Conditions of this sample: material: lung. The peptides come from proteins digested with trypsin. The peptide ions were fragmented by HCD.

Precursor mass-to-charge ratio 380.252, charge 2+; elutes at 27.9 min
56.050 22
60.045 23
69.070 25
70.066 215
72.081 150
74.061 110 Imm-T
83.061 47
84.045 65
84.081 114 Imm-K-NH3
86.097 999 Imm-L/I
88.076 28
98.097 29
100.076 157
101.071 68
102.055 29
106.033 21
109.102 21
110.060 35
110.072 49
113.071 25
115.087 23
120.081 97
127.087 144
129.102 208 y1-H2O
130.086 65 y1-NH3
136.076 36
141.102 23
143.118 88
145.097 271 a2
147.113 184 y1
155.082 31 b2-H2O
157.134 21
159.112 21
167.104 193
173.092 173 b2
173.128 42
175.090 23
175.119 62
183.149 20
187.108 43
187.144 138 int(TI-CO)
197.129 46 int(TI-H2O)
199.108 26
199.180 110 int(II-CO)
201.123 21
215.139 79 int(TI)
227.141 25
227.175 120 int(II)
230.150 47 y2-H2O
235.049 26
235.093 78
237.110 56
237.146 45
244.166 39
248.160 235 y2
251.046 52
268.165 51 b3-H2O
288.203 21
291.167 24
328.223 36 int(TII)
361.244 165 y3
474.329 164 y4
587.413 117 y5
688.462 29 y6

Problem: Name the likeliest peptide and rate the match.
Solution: ATIILTK
Estimated confidence: 99%